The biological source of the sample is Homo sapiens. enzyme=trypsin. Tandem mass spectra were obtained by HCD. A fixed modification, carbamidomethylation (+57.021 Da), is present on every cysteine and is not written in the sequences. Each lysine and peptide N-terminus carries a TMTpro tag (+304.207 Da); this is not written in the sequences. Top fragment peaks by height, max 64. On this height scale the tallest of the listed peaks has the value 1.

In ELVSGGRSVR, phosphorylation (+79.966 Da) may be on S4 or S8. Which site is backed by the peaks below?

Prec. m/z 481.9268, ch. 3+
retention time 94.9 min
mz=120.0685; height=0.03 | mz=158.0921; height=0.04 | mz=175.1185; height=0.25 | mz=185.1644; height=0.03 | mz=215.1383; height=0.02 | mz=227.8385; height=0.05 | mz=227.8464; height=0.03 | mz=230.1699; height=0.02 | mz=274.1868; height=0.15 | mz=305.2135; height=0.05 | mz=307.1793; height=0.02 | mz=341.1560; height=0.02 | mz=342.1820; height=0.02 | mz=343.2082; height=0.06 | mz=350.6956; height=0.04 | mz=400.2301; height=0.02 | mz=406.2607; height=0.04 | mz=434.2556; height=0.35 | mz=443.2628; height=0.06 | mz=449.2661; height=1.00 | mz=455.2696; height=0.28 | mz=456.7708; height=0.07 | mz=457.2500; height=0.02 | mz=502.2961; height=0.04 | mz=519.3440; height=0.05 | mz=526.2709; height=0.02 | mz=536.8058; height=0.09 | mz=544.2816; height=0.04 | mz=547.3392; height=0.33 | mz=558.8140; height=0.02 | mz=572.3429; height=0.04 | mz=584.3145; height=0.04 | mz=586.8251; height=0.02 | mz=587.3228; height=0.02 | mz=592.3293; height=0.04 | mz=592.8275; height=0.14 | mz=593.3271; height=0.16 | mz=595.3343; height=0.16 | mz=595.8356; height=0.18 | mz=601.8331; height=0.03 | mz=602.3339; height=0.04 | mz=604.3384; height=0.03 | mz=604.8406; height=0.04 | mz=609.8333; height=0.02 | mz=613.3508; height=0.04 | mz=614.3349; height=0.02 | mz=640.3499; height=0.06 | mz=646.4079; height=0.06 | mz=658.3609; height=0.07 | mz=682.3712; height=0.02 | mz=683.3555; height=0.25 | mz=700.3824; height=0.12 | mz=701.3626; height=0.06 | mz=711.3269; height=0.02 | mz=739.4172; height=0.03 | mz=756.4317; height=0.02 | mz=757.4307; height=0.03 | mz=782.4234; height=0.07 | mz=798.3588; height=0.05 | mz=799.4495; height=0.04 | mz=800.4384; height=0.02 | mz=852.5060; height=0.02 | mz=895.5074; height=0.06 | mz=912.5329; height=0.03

S8 fits b7^2+ at 502.2961 and y6 at 711.3269; the alternative, S4, fails to. Position of the modification: S8. Written out: ELVSGGRS[Phospho]VR.

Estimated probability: 0.99
Marked peaks:
158.0921: y1-NH3
175.1185: y1
274.1868: y2
305.2135: whole tag
307.1793: y6-H3PO4^2+
343.2082: y3-H3PO4
350.6956: y7-H3PO4^2+
400.2301: y8-H3PO4^2+
406.2607: a1
434.2556: b1
449.2661: p-H3PO4^3+
456.7708: y9-H3PO4^2+
502.2961: b7^2+
519.3440: a2
536.8058: b8-H3PO4^2+
547.3392: b2
613.3508: y6-H3PO4
646.4079: b3
700.3824: y7-H3PO4
711.3269: y6
798.3588: y7
799.4495: y8-H3PO4
912.5329: y9-H3PO4